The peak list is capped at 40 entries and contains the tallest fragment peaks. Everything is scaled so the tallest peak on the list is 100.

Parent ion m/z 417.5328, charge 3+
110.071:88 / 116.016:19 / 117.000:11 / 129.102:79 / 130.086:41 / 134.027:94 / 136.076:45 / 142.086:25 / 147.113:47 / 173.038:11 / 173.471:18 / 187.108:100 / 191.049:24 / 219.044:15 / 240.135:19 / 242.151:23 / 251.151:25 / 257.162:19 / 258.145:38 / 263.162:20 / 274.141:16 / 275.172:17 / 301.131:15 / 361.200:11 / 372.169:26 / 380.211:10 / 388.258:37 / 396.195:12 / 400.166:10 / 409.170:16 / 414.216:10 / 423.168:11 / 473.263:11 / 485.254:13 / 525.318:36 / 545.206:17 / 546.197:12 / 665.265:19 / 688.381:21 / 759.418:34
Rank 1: C(+58.01)GSK(+58.01)AYHLQK
How sure: 75%
Matched peaks: y1 at 147.113; y2 at 275.172; y3 at 388.258; y4 at 525.318; y4(2+) at 263.162; y5 at 688.381; y6 at 759.418; y6(2+) at 380.211; y7(2+) at 473.263; b2 at 219.044; y1-18 at 129.102; y1-17 at 130.086; y2-18 at 257.162; y2-17 at 258.145; b5-18 at 545.206; b7-18(2+) at 423.168; a1 at 134.027; a2 at 191.049; internal LQ at 242.151; internal HL at 251.151; internal SK(+58.01) at 274.141; internal YH at 301.131; internal AYH at 372.169; internal YHL at 414.216; internal AYHL at 485.254; imm H at 110.071; imm Y at 136.076

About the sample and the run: The biological source of the sample is Homo sapiens. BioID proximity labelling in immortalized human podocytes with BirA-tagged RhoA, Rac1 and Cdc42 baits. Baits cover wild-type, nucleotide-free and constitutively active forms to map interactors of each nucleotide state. Sample details: material: immortalized podocytes, streptavidin pulldown; treatment: BioID bait Rac1; genotype: nucleotide-free mutant. Peptides were produced with trypsin as the protease. The mass spectrometer was Orbitrap Fusion.